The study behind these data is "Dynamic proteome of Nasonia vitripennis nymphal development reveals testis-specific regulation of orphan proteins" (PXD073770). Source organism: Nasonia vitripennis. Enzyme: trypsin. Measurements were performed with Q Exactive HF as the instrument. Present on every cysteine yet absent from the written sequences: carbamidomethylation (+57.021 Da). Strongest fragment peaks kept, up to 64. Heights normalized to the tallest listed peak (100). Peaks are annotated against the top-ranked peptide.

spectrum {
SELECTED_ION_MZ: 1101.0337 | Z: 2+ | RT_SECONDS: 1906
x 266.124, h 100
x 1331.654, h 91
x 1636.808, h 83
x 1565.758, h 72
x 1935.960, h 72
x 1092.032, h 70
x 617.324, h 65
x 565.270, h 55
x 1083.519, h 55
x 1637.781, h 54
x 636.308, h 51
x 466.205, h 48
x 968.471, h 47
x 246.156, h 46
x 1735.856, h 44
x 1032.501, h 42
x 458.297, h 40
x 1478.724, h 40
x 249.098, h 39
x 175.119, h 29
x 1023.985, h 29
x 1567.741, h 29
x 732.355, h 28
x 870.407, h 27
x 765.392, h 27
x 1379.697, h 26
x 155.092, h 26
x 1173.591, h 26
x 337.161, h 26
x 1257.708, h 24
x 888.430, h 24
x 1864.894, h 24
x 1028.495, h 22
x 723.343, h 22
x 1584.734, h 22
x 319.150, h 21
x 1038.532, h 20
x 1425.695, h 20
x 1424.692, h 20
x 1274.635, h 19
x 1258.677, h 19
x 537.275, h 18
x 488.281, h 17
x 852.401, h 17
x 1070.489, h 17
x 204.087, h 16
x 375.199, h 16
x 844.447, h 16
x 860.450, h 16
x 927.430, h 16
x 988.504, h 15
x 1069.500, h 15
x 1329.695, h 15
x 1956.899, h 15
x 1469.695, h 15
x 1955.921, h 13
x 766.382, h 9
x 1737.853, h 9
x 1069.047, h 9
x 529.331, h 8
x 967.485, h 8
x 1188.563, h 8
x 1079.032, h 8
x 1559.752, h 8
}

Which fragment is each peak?
y1+	175.119
y2+	246.156
y3+	375.199
y4+	488.281
y5+	617.324
y6+	732.355
y7+	860.450
y8+	988.504
y10+	1173.591
y11+	1274.635
y12+	1331.654
y13+	1478.724
y14+	1565.758
y15+	1636.808
y16+	1735.856
y17+	1864.894
y18+	1935.960
y18++	968.471
y19++	1032.501
b2+	266.124
b3+	337.161
b4+	466.205
b5+	565.270
b6+	636.308
b7+	723.343
b8+	870.407
b9+	927.430
b14+	1469.695
b15+	1584.734
b18+	1955.921
y19-NH3++	1023.985
b2-NH3+	249.098
b3-H2O+	319.150
b8-H2O+	852.401
a5+	537.275
p-H2O++	1092.032

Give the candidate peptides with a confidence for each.
HQAEVASFGTGQQKDELEAR - 0.99